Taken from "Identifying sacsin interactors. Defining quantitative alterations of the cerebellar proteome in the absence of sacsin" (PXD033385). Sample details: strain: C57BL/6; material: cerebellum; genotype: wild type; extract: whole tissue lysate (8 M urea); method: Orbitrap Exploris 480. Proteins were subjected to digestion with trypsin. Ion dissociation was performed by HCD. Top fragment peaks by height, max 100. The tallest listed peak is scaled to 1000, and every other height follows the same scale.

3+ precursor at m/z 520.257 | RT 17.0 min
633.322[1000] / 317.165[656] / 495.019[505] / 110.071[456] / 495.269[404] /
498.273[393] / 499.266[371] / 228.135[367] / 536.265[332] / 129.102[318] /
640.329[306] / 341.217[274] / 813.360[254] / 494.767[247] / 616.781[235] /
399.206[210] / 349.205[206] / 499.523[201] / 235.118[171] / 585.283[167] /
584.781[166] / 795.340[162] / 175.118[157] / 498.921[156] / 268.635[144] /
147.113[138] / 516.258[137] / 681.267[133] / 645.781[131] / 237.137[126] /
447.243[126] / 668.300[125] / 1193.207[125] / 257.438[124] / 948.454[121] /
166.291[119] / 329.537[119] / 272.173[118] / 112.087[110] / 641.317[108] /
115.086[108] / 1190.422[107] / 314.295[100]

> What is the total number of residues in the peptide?
Peptide length = 13 residues.

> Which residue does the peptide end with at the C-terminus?
Serine, written S.

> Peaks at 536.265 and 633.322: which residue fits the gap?
The match is proline (P): gap 97.057, residue mass 97.053.

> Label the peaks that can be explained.
y3: 399.206
y4: 536.265
y4++: 268.635
y5: 633.322
y5++: 317.165
y8: 948.454
y10++: 616.781
b2: 228.135
b7: 813.360
y10-CH4SO++: 584.781
b4-NH3: 447.243
b7-H2O: 795.340
p-CH4SO+++: 498.921
internal PH: 235.118
imm H: 110.071
imm R-NH3: 112.087
y10-CH4SO++ iso1: 585.283

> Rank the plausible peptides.
* LNVHM(+15.99)DSIPHHRS (0.99)

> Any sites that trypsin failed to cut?
The sequence shows 1: after R12.

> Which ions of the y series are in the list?
y3, y4, y5, y8 and y10.